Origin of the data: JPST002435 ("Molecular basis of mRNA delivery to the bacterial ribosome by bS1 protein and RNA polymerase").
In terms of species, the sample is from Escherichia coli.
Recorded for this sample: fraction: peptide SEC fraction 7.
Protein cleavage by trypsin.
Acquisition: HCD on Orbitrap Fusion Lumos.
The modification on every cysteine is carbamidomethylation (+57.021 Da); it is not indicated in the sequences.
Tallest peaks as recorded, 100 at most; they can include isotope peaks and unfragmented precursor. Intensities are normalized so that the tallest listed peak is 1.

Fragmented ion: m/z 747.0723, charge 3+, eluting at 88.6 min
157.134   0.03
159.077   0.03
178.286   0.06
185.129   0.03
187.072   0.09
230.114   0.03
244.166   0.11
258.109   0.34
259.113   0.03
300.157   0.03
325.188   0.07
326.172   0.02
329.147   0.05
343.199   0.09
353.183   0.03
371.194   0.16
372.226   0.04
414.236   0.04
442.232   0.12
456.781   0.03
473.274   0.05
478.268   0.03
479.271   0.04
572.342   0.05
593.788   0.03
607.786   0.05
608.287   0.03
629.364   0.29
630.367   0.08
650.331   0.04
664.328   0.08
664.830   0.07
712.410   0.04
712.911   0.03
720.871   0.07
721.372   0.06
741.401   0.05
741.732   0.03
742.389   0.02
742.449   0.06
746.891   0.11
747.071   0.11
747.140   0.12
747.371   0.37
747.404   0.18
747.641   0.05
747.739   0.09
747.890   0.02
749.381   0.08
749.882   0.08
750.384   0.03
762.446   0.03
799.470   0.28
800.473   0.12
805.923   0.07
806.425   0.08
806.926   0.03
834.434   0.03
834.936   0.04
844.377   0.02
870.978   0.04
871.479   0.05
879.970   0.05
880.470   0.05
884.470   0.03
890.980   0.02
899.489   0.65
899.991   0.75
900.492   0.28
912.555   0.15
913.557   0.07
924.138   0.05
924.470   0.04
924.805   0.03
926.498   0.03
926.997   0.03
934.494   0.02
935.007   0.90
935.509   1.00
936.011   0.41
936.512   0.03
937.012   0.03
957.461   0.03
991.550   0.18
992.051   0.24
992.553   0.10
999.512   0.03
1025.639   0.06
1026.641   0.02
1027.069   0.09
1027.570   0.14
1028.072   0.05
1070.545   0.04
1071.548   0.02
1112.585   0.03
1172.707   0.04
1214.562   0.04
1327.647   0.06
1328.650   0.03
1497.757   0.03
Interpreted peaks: 244.166 (y(2) +PK), 372.226 (y(3) +Q), 473.274 (y(4) +T), 572.342 (y(5) +V), 629.364 (y(6) +G), 742.449 (y(7) +L), 799.470 (y(8) +G), 912.555 (y(9) +L), 456.781 (y(9)^2), 1025.639 (y(10) +L), 1172.707 (y(11) +F), 712.410 (y(13)^2 +NH), 870.978 (y(15)^2 +W[+31.9898]V), 899.489 (y(16)^2 +G), 935.007 (y(17)^2 +A), 991.550 (y(18)^2 +L), 1027.069 (y(19)^2 +A), 187.072 (b(2) +AD), 258.109 (b(3) +A), 371.194 (b(4) +L), 442.232 (b(5) +A), 1214.562 (b(11)), 607.786 (b(11)^2), 1327.647 (b(12) +L), 664.328 (b(12)^2), 720.871 (b(13)^2 +L), 1497.757 (b(14) +G), 749.381 (b(14)^2), 805.923 (b(15)^2 +L), 834.434 (b(16)^2 +G), 934.494 (b(18)^2 +VT), 890.980 (y(16)-NH3^2), 926.498 (y(17)-NH3^2), 353.183 (b(4)-H2O), 159.077 (a(2)), 230.114 (a(3)), 343.199 (a(4)), 414.236 (a(5)), 741.401 (precursor-NH3^3), 747.071 (precursor^3), 157.134 (AL-CO internal), 185.129 (AL internal), 300.157 (DAL internal), 259.113 (b(3)+i), 608.287 (b(11)^2+i), 630.367 (y(6)+i), 664.830 (b(12)^2+i), 712.911 (y(13)^2+i), 721.372 (b(13)^2+i), 741.732 (precursor-NH3^3+i), 747.404 (precursor^3+i), 747.739 (precursor^3+2i), 749.882 (b(14)^2+i), 750.384 (b(14)^2+2i), 800.473 (y(8)+i), 806.425 (b(15)^2+i), 806.926 (b(15)^2+2i), 834.936 (b(16)^2+i), 871.479 (y(15)^2+i), 899.991 (y(16)^2+i), 900.492 (y(16)^2+2i), 913.557 (y(9)+i), 926.997 (y(17)-NH3^2+i), 935.509 (y(17)^2+i), 936.011 (y(17)^2+2i), 936.512 (y(17)^2+3i), 992.051 (y(18)^2+i), 992.553 (y(18)^2+2i), 1026.641 (y(10)+i), 1027.570 (y(19)^2+i), 1028.072 (y(19)^2+2i), 1328.650 (b(12)+i)
Top candidate: ADALAGW[+31.9898]VNHFLLGLGVTQPK (good, 90%)
Monoisotopic mass: 2238.1797 Da
Precursor error: +6.9 ppm
Explained intensity: 86%
Cleavages seen: 16 of 20
Organism: Escherichia coli